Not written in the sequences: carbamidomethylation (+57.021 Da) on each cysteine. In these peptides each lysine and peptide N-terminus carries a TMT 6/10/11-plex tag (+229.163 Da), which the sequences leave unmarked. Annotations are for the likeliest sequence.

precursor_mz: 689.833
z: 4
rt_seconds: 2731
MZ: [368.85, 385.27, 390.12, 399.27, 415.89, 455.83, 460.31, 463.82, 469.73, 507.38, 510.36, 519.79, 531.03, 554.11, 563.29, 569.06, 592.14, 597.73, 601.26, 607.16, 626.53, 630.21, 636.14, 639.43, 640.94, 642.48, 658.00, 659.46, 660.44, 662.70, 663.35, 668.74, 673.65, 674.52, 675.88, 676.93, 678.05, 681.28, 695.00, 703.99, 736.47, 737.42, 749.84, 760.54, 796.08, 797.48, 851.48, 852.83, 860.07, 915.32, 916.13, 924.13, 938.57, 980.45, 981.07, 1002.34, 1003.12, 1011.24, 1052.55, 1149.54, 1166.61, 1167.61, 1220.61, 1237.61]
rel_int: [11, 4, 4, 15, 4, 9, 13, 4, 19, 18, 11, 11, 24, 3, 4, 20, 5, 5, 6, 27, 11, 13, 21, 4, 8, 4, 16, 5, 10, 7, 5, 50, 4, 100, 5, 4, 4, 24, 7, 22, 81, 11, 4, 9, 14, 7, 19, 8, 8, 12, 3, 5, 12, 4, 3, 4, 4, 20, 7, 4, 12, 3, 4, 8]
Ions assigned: y(4)+ at 510.36; y(5)+ at 639.43; y(6)+ at 736.47; y(6)++ at 368.85; y(7)+ at 851.48; y(8)+ at 938.57; y(9)+ at 1052.55; y(10)+ at 1166.61; y(11)+ at 1237.61; y(12)++ at 675.88; y(16)++ at 860.07; y(17)++ at 924.13; y(18)++ at 980.45; b(4)+ at 660.44; b(5)+ at 797.48; b(5)++ at 399.27; b(6)++ at 455.83; b(11)++ at 703.99; b(12)++ at 760.54; b(13)++ at 796.08; b(14)++ at 852.83; b(15)+++ at 607.16; b(17)++ at 1011.24; b(17)+++ at 674.52; y(10)-NH3+ at 1149.54; y(11)-NH3+ at 1220.61; b(4)-H2O+ at 642.48; y(8)++ or b(11)+++ at 469.73; b(7)++ or y(14)-H2O+++ at 519.79; y(6)+ 13C at 737.42
Best match: DEVSHLQSGSHLANNSDPESTFR
Assignment confidence: 99%
Runners-up: n/a
Modifications: only the fixed ones
Matched intensity: 60%
Bonds covered: 13 of 22
Protein: Protein transport protein Sec16A (SEC16A, O15027)
Location: 281-303
Order not fixed by the main ion series: D1-S4, S8-H11, S20-R23

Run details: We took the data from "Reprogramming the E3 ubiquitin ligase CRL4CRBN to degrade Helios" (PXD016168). Species of origin: Homo sapiens. Conditions of this sample: run type: fraction series; strain: Jurkat; material: cells; health: T-cell acute lymphoblastic leukemia cell line; time: 4 hours; tmt channels: vehicle (DMSO) x3, ALV1 1 µM, ALV2 1 µM; fraction: 18. enzyme=trypsin. MS2 spectra: CID, acquired on Orbitrap Fusion Lumos. Fragments were measured at unit resolution, so match them within 0.5 m/z.